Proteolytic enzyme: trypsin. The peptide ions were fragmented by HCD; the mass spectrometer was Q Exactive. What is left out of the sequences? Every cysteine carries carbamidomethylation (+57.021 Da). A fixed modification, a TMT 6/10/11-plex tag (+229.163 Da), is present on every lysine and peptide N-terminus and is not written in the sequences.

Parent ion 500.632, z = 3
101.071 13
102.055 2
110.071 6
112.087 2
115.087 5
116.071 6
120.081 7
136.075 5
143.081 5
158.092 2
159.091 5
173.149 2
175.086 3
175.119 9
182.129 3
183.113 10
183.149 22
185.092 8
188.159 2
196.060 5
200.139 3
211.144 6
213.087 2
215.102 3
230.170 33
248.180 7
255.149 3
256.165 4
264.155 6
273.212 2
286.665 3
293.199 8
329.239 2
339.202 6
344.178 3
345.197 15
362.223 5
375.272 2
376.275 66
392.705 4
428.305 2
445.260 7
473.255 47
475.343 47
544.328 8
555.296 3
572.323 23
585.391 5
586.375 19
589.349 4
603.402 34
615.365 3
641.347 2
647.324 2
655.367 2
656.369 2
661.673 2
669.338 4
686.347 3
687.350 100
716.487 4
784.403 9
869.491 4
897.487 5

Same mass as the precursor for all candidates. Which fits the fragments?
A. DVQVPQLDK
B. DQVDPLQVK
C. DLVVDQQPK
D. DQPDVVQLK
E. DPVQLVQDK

It's B: DQVDPLQVK. In terms of matched b and y ions, the counts are 3 for A, 10 for B, 2 for C, 5 for D and 2 for E.

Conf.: secure, 99%
Peak assignments: y1+ 376.275 | y2+ 475.343 | y3+ 603.402 | y4+ 716.487 | b1+ 345.197 | b2+ 473.255 | b3+ 572.323 | b4+ 687.350 | b5+ 784.403 | b6+ 897.487 | y3-H2O+ 585.391 | y3-NH3+ 586.375 | b3-NH3+ 555.296 | b4-H2O+ 669.338 | a2+ 445.260 | a3+ 544.328 | a6+ 869.491 | PL-CO internal 183.149 | DP-CO internal 185.092 | PL internal 211.144 | DP internal 213.087 | VD internal 215.102 | PLQ internal 339.202 | imm. Q 101.071 | intact tag 230.170